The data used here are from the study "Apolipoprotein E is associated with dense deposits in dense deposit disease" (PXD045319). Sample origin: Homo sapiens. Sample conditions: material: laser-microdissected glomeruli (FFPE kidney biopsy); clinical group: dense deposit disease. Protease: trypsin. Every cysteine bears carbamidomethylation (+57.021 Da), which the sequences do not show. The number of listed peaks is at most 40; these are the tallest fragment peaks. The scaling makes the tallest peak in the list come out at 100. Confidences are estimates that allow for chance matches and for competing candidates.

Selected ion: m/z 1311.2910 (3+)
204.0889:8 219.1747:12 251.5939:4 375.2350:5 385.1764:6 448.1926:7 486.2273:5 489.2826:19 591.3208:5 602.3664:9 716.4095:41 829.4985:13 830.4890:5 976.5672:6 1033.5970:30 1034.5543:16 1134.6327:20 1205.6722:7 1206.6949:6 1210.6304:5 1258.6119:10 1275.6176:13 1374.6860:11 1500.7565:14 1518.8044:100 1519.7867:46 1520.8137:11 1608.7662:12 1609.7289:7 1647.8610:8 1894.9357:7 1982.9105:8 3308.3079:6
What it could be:
- ESPLSLYNEELVSM[Oxidation]NVQGDYEPTDATGFININSLR [90%]
Modified residues: oxidation on M14
Elemental formula: C170H263N43O62S
Calculated mass: 3930.8469 Da
Precursor mass error: +1.1 ppm
Protein match: Argininosuccinate synthase (ASS1, P00966)
Location: 364-398
Observed mass: 3930.851 Da
What each peak is: 375.24: y3, 385.18: int PTDA, 448.19: int VSM[Oxidation]N, 489.28: y4, 602.37: y5, 716.41: y6, 829.50: y7, 976.57: y8, 1033.60: y9, 1134.63: y10, 1205.67: y11, 1275.62: b11, 1374.69: b12, 1518.80: y14, 1608.77: b14, 1647.86: y15